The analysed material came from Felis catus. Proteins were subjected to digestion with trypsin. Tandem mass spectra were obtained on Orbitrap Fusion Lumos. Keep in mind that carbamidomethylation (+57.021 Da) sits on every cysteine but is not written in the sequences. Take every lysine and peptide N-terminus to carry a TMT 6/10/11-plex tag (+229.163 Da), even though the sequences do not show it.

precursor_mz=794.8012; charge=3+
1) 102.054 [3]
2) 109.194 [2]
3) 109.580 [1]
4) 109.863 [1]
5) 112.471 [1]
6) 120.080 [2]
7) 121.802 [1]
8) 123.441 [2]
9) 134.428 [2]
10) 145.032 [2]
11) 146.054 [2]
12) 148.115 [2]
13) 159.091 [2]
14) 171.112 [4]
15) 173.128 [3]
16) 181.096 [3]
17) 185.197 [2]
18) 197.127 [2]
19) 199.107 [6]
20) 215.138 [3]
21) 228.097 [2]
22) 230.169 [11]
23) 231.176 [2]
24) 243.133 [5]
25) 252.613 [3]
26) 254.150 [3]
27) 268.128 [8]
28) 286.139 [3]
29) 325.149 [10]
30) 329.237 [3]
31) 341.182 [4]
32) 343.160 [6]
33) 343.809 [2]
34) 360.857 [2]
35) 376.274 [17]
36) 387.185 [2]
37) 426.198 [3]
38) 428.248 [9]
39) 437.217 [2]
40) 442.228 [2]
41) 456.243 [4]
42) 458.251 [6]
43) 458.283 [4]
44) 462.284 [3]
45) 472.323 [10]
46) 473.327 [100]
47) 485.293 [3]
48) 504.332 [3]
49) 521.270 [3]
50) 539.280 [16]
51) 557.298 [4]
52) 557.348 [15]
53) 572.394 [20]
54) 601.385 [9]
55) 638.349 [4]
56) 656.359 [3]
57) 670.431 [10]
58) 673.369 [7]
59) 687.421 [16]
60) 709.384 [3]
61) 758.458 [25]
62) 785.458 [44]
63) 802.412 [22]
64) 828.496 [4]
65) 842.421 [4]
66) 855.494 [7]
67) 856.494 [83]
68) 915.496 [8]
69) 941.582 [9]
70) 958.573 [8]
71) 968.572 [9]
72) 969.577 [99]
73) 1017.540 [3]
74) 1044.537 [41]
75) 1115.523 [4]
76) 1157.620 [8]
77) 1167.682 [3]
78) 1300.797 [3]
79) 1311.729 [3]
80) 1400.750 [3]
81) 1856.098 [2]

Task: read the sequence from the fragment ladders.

The precursor at m/z 794.8012 with charge 3+ has a neutral mass of 2381.382 Da.

y ladder, starting at 19.018 for water plus a proton, read from the C-terminus:
y1 376.274: +357.256 = K(+229.16)
y2 473.327: +97.053 = P
y3 572.394: +99.067 = V
y4 687.421: +115.027 = D
y5 758.458: +71.037 = A
y7 958.573: +200.115 = possibly L/I + S, or T + V (order not shown)
From the final y ion to the whole peptide (MH+): 1423.82 = an open gap

b series from the N-terminal end, starting value H+ (1.007):
b1 329.237: +328.230 = V with the terminal +229.16
b2 458.283: +129.046 = E
b3 557.348: +99.065 = V
b4 670.431: +113.083 = L/I
b5 785.458: +115.027 = D
b6 856.494: +71.036 = A
b7 969.577: +113.083 = L/I
b9 1167.682: +198.105 = possibly P + T (order not shown)
b11 1311.729: +144.047 = possibly G + S (order not shown)

The complement of y 958.573 lies 113.09 from b 1311.729: L/I

From these steps alone: VEVLDAL<gap 198.105><gap 144.047>L<gap 200.115>ADVPK. Leu and Ile weigh the same, so both are written L.

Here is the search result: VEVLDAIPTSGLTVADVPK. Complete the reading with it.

198.105 = PT (calculated 198.100)
144.047 = SG (calculated 144.053)
200.115 = TV (calculated 200.116)
Peptide mass: 2381.382 Da (calculated).

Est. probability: 0.99
Peak annotations: y1 +K = 376.274; y2 +P = 473.327; y3 +V = 572.394; y4 +D = 687.421; y5 +A = 758.458; y7 +TV = 958.573; b1 +V = 329.237; b2 +E = 458.283; b3 +V = 557.348; b4 +L = 670.431; b5 +D = 785.458; b6 +A = 856.494; b7 +I = 969.577; b9 +PT = 1167.682; b11 +SG = 1311.729; a6 = 828.496; a7 = 941.582; internal-GL = 171.112; internal-PT-H2O = 181.096; internal-VP = 197.127; internal-PT = 199.107; internal-LT = 215.138; internal-PTS-H2O = 268.128; internal-PTS = 286.139; internal-PTSG = 343.160; internal-TVAD = 387.185; internal-PTSGL = 456.243; imm. E = 102.054; intact tag = 230.169